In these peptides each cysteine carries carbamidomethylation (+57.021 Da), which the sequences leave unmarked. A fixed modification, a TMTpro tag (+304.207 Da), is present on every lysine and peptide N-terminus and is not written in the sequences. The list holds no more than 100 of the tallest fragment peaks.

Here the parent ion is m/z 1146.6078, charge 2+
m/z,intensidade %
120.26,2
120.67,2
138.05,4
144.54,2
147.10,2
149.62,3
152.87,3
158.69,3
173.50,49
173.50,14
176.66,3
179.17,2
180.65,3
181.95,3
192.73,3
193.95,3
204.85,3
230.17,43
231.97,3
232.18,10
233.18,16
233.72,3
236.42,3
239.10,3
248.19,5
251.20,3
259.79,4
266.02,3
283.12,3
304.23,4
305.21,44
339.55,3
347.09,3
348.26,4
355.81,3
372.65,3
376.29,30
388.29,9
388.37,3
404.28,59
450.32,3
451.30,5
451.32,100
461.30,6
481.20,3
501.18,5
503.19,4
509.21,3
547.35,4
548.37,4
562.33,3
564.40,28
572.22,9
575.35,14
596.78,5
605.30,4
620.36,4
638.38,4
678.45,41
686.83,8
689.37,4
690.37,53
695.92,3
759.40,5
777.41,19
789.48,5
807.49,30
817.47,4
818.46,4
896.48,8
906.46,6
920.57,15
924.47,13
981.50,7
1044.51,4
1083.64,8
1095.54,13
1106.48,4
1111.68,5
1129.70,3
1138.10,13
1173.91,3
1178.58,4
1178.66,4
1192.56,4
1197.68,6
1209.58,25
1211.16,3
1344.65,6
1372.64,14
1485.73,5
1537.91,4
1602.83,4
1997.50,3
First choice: VGNDSFGNNYIENLK, high, 99%
Elemental formula: C89[13C]14H160N22[15N]4O32
Mass error: -1.4 ppm
Explained intensity: 62%
Observed mass: 2291.201 Da
Order not fixed by the main ion series: none
Fragment assignments:
cleaved tag	305.21
a1+	376.29
b1+	404.28
y1+	451.32
b2+	461.30
a3+	547.35
y2+	564.40
b3+	575.35
y3+	678.45
b4+	690.37
b5-H2O+	759.40
b5+	777.41
y4-H2O+	789.48
y4+	807.49
a6+	896.48
b6-H2O+	906.46
y5+	920.57
b6+	924.47
b7+	981.50
y6+	1083.64
b8+	1095.54
p-NH3++	1138.10
b9-NH3+	1192.56
y7+	1197.68
b9+	1209.58
a10+	1344.65
b10+	1372.64
b11+	1485.73
y11+	1602.83

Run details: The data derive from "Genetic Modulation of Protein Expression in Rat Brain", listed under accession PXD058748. Biological source: Rattus norvegicus. Recorded for this sample: material: whole brain. Proteolysis: trypsin. Instrument: Orbitrap Fusion; fragmentation: HCD.